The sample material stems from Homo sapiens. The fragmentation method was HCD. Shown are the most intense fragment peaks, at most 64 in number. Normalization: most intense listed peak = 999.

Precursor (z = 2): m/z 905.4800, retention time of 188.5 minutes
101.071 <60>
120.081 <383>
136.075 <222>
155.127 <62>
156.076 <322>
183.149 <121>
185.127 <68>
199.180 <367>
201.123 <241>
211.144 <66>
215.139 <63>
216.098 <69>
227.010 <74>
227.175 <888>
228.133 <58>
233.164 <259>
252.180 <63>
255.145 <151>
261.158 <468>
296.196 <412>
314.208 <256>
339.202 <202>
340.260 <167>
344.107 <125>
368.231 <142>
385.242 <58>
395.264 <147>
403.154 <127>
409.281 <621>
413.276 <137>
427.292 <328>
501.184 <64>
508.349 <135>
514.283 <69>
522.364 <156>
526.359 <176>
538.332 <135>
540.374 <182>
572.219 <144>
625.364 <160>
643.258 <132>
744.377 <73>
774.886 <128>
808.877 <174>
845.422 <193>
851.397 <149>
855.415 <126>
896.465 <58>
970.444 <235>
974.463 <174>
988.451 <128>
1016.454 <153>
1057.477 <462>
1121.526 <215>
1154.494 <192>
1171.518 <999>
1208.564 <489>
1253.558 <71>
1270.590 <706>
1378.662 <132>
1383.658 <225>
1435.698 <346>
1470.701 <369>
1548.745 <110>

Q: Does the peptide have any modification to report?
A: No.

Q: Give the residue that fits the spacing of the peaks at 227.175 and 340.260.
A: Subtraction gives 113.085, which matches the residue mass of leucine or isoleucine (L/I) (113.084).

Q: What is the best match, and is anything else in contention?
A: LLLSLVNSDDDSGLLVH
P(correct): 0.99
Other candidates: nothing close

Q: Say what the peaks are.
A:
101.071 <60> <n/a>
120.081 <383> <n/a>
136.075 <222> <n/a>
155.127 <62> <n/a>
156.076 <322> <y1>
183.149 <121> <n/a>
185.127 <68> <n/a>
199.180 <367> <a2>
201.123 <241> <int LS>
211.144 <66> <n/a>
215.139 <63> <n/a>
216.098 <69> <n/a>
227.010 <74> <n/a>
227.175 <888> <b2>
228.133 <58> <n/a>
233.164 <259> <n/a>
252.180 <63> <n/a>
255.145 <151> <y2>
261.158 <468> <n/a>
296.196 <412> <int LLS-H2O>
314.208 <256> <int LLS>
339.202 <202> <n/a>
340.260 <167> <b3>
344.107 <125> <n/a>
368.231 <142> <y3>
385.242 <58> <n/a>
395.264 <147> <n/a>
403.154 <127> <n/a>
409.281 <621> <b4-H2O>
413.276 <137> <int LSLV>
427.292 <328> <b4>
501.184 <64> <n/a>
508.349 <135> <n/a>
514.283 <69> <n/a>
522.364 <156> <b5-H2O>
526.359 <176> <n/a>
538.332 <135> <y5>
540.374 <182> <b5>
572.219 <144> <n/a>
625.364 <160> <y6>
643.258 <132> <n/a>
744.377 <73> <n/a>
774.886 <128> <n/a>
808.877 <174> <n/a>
845.422 <193> <n/a>
851.397 <149> <n/a>
855.415 <126> <y8>
896.465 <58> <n/a>
970.444 <235> <y9>
974.463 <174> <n/a>
988.451 <128> <n/a>
1016.454 <153> <n/a>
1057.477 <462> <y10>
1121.526 <215> <n/a>
1154.494 <192> <y11-NH3>
1171.518 <999> <y11>
1208.564 <489> <n/a>
1253.558 <71> <y12-NH3>
1270.590 <706> <y12>
1378.662 <132> <n/a>
1383.658 <225> <n/a>
1435.698 <346> <n/a>
1470.701 <369> <y14>
1548.745 <110> <n/a>

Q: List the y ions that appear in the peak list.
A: y1, y2, y3, y5, y6, y8, y9, y10, y11, y12 and y14.

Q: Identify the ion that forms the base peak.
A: mz=1171.518; ion=y11; description=the last 11 residues (NSDDDSGLLVH), charge 1+

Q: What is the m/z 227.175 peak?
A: m/z 227.175: b2, the first 2 residues (LL), charge 1+.